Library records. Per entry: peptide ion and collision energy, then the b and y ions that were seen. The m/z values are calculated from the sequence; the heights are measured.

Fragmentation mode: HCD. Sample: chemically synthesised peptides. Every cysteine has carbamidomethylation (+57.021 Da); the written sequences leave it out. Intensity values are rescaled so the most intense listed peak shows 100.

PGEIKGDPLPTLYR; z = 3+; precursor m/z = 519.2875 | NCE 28
155.081 2 b2
175.119 2 y1
284.124 4 b3
325.187 45 y5^2
338.182 2 y2
349.179 15 b7^2
397.208 6 b4
397.706 19 b8^2
430.255 2 y7^2
451.266 6 y3
454.248 30 b9^2
525.303 2 b5
552.314 11 y4
580.327 1 y10^2
636.869 1 y11^2
649.367 100 y5
697.352 11 b7
729.901 7 y13^2
762.451 1 y6
794.404 6 b8
859.504 8 y7
907.488 15 b9

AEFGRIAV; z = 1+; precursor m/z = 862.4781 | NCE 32
201.087 18 b2
302.207 3 y3
348.155 10 b3
405.177 4 b4
458.309 4 y4
515.330 5 y5
561.278 65 b5
662.398 100 y6
674.362 13 b6
745.399 21 b7

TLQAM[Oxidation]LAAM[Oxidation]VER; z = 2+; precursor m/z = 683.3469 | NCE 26
175.119 69 y1
215.139 51 b2
304.162 20 y2
343.198 76 b3
403.215 13 y7^2
414.235 16 b4
550.265 23 y4
561.270 14 b5
576.281 85 y10^2
621.302 76 y5
674.354 91 b6
692.340 86 y6
805.424 54 y7
952.459 66 y8
1023.496 100 y9
1151.555 45 y10

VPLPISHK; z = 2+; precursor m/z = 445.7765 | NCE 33
147.113 9 y1
197.128 21 b2
284.172 10 y2
291.174 13 y5^2
310.213 4 b3
347.716 1 y6^2
371.204 16 y3
396.242 9 y7^2
484.288 4 y4
581.341 100 y5
694.425 18 y6
791.477 12 y7

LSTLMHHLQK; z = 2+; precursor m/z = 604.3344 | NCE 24
147.113 46 y1
201.123 100 b2
275.171 9 y2
302.171 10 b3
388.255 11 y3
415.255 11 b4
504.276 72 y8^2
525.314 38 y4
531.282 66 b9^2
547.792 57 y9^2
662.373 51 y5
683.354 17 b6
793.414 55 y6
820.413 14 b7
933.497 18 b8
1061.556 34 b9

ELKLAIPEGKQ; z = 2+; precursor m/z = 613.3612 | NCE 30
147.076 55 y1
243.134 4 b2
275.171 6 y2
332.193 15 y3
371.229 6 b3
461.235 2 y4
484.313 15 b4
492.298 18 y9^2
548.840 5 y10^2
555.350 16 b5
558.288 100 y5
668.434 22 b6
671.372 18 y6
742.409 19 y7
855.493 18 y8
951.551 3 b9
983.588 6 y9
1079.646 3 b10

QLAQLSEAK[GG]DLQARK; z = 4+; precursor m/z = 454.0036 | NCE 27
147.113 3 y1
242.150 6 b2
303.214 3 y2
308.200 12 y5^2
313.187 13 b3
348.537 2 y8^3
365.714 2 y6^2
374.251 12 y3
391.551 1 y9^3
420.562 11 y10^3
441.246 16 b4
458.256 8 y11^3
486.783 16 y7^2
500.942 2 y12^3
502.310 14 y4
522.301 53 y8^2
524.622 2 y13^3
554.330 5 b5
586.823 52 y9^2
615.394 8 y5
630.339 100 y10^2
686.881 38 y11^2
730.421 14 y6
750.910 2 y12^2
786.429 2 y13^2
972.559 2 y7
1043.596 2 y8

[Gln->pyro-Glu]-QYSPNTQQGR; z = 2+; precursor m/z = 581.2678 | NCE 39
175.119 100 y1
232.140 38 y2
275.103 17 b2
360.199 35 y3
400.704 30 y7^2
488.258 40 y4
589.305 76 y5
703.348 63 y6
800.401 43 y7